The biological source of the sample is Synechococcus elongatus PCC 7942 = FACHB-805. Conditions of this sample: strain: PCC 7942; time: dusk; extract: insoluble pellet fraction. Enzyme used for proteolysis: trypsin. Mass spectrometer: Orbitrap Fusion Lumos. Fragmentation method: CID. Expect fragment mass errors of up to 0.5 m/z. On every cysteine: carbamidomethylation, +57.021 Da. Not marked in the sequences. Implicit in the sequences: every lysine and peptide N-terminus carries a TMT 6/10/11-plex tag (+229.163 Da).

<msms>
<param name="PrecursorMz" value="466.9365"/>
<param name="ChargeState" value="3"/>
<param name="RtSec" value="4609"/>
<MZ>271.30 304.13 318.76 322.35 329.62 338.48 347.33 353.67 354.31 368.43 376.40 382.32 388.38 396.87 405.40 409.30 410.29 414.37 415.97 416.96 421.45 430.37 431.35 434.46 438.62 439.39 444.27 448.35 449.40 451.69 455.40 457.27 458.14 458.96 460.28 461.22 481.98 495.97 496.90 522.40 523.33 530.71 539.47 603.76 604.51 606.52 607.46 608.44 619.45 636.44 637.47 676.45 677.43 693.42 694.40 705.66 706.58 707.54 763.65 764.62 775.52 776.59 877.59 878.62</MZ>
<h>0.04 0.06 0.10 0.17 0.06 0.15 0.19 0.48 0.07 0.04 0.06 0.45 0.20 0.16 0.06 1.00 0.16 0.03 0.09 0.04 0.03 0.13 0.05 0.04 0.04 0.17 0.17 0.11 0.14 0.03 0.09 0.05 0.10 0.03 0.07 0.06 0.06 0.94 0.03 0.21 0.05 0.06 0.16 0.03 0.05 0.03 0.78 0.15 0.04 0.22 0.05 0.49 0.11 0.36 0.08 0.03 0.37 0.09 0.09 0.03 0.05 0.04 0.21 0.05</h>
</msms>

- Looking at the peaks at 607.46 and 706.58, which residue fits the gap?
  The interval measures 99.12 and matches valine (V), residue mass 99.07.

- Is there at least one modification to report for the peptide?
  No modifications to list.

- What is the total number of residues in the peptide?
  10 residues.

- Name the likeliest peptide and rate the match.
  {"TIYVGNLSFR": "99%"}

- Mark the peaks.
  * 318.76 = y(5)++
* 322.35 = y(2)
* 347.33 = y(6)++
* 382.32 = b(5)++
* 396.87 = y(7)++
* 409.30 = y(3)
* 410.29 = y(3) iso1
* 430.37 = b(6)-H2O++
* 439.39 = b(6)++
* 444.27 = b(2)
* 495.97 = b(7)++
* 522.40 = y(4)
* 523.33 = y(4) iso1
* 539.47 = b(8)++
* 607.46 = b(3)
* 608.44 = b(3) iso1
* 636.44 = y(5)
* 637.47 = y(5) iso1
* 693.42 = y(6)
* 694.40 = y(6) iso1
* 706.58 = b(4)
* 707.54 = b(4) iso1
* 763.65 = b(5)
* 764.62 = b(5) iso1
* 775.52 = y(7)-NH3
* 877.59 = b(6)
* 878.62 = b(6) iso1

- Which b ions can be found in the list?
  b2, b3, b4, b5, b6, b7 and b8.